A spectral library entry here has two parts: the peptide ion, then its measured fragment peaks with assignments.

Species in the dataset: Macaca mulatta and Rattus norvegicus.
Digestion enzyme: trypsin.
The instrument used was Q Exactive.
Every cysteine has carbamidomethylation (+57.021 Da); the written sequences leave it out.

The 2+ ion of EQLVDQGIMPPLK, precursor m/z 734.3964
(102.0552, 160) a1+|(110.0713, 175)|(120.0807, 742)|(129.0659, 171)|(129.1020, 593) y1-H2O+
(131.1178, 142)|(136.0755, 163)|(147.0760, 95)|(147.1125, 162) y1+|(155.0812, 96)
(173.0917, 144)|(175.1186, 132)|(183.1486, 107)|(201.0867, 166)|(207.1116, 98)
(226.1172, 119)|(240.0972, 314) b2-H2O+|(244.1287, 97)|(248.1600, 103)|(258.1078, 305) b2+
(274.1207, 109)|(316.1131, 177)|(325.1866, 104)|(349.2075, 153)|(353.1817, 266) b3-H2O+
(371.1928, 128) b3+|(454.3012, 999) y4+|(585.3426, 168) y5+|(620.3606, 165)|(646.3488, 158)
(649.3120, 179)|(679.3099, 115)|(749.3675, 100)|(755.4497, 160) y7+|(857.3270, 119)
(907.4323, 174)|(985.3857, 178)|(998.5291, 273) y9+|(1097.5944, 121) y10+|(1195.5221, 571)
How sure: 99%

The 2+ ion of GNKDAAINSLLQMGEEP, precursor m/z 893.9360
(129.1020, 288)|(136.0753, 108)|(147.1122, 109)|(159.0760, 92) internal DA-CO|(187.0707, 485) internal DA
(227.1019, 999) y2-H2O+|(241.0810, 108) internal EE-H2O|(242.1493, 158) internal LQ|(258.1447, 93)|(259.0918, 213) internal EE
(298.1020, 121) internal GEE-H2O|(314.1334, 109)|(315.1658, 192) internal KDA|(316.1131, 443) internal GEE|(318.1109, 242) internal MGE
(386.2030, 96) internal KDAA|(415.1928, 172) b4+|(428.2531, 128)|(429.1435, 95)|(446.1696, 99) internal QMGE
(447.1526, 378) internal MGEE|(486.2287, 204) b5+|(499.2863, 140)|(557.2695, 289) b6+|(575.2074, 173)
(670.3507, 431) b7+|(688.2997, 108)|(767.3618, 97) b8-NH3+|(784.3885, 146) b8+|(843.4092, 126)
(871.4185, 163) b9+|(984.5072, 257) b10+|(985.4979, 122)|(1080.5615, 118) b11-NH3+|(1097.5919, 231) b11+
(1208.6234, 97) b12-NH3+|(1225.6517, 249) b12+|(1356.6884, 96) b13+|(1357.6804, 97) b13+ M+1|(1542.7693, 127)
How sure: 99%